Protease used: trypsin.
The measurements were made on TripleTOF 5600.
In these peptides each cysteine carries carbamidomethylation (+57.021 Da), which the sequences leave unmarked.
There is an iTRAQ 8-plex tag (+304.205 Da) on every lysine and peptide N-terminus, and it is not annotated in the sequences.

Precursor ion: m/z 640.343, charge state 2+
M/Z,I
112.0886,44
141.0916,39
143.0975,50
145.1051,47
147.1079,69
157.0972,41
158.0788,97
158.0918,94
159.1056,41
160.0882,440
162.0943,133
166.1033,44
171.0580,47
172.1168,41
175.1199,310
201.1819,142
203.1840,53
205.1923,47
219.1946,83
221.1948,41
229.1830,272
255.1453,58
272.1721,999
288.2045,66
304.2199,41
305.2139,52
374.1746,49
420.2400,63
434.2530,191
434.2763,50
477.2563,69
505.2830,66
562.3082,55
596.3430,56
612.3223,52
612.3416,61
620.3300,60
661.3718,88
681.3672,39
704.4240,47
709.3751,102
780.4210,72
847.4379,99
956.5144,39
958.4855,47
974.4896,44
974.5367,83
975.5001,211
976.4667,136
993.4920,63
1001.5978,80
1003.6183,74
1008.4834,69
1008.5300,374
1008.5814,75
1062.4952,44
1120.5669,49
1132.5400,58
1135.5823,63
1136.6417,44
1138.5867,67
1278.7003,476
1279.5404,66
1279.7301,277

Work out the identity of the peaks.
y1 +R: 175.12
y2 +P: 272.17
b1 +E: 434.25
b2 +A: 505.28
b3 +G: 562.31
b4 +F: 709.38
b5 +A: 780.42
b7 +LD: 1008.53
y1-NH3: 158.09
y2-NH3: 255.15
intact tag: 305.21

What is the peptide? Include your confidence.
EAGFALDPR (90%)

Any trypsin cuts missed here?
No site was missed.

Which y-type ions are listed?
y1 and y2.

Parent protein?
Protocadherin-19 (Pcdh19, Q80TF3), residues 48 to 56.

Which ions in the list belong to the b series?
b1, b2, b3, b4, b5 and b7.